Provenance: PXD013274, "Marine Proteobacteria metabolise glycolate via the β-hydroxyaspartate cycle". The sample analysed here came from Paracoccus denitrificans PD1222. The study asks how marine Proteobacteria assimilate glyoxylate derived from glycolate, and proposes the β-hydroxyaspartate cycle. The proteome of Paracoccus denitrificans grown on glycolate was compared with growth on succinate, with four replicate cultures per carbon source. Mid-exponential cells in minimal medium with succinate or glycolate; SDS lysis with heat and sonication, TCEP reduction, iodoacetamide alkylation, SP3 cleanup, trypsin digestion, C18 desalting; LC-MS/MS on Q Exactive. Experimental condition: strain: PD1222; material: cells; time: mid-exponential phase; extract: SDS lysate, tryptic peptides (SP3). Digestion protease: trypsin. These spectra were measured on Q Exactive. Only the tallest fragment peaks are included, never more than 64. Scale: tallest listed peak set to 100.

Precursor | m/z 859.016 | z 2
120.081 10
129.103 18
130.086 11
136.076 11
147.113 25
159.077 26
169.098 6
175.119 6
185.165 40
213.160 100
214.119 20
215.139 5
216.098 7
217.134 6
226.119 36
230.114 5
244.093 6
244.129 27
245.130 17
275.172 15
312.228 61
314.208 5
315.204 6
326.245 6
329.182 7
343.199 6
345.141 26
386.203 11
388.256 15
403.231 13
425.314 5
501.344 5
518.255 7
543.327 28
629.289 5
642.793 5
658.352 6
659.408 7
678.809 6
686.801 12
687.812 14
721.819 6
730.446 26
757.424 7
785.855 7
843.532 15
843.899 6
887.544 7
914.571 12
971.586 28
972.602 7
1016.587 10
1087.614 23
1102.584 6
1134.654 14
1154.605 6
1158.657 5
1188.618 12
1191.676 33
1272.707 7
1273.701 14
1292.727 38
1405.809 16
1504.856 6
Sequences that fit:
  IVVLTGYGAIATAVAAVK | 0.99
Modifications: none | Molecular formula: C80H137N19O22 | Calculated monoisotopic mass: 1716.0186 Da | Bonds covered: 12 of 17 | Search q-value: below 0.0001 | Precursor neutral mass: 1716.017 Da
Identified fragments: 147.113 y1 +K; 388.256 y4 +AAV; 659.408 y7 +TAV; 730.446 y8 +A; 843.532 y9 +I; 914.571 y10 +A; 971.586 y11 +G; 1134.654 y12 +Y; 1191.676 y13 +G; 1292.727 y14 +T; 1405.809 y15 +L; 213.160 b2 +IV; 312.228 b3 +V; 425.314 b4 +L; 129.103 y1-18; 130.086 y1-17; 185.165 a2; 215.139 LT internal; 226.119 ATA-18 internal; 244.129 ATA internal; 314.208 VLT internal; 343.199 ATAV internal; 136.076 immonium Y
Looks chimeric with: SAADVNAAEAAMLAGLLK/2 at m/z 858.45, with 159.077 b2; 230.114 b3; 345.141 b4; 501.344 y5; 629.289 b7; 887.544 y9; 1016.587 y10; 1087.614 y11; 1158.657 y12; 1272.707 y13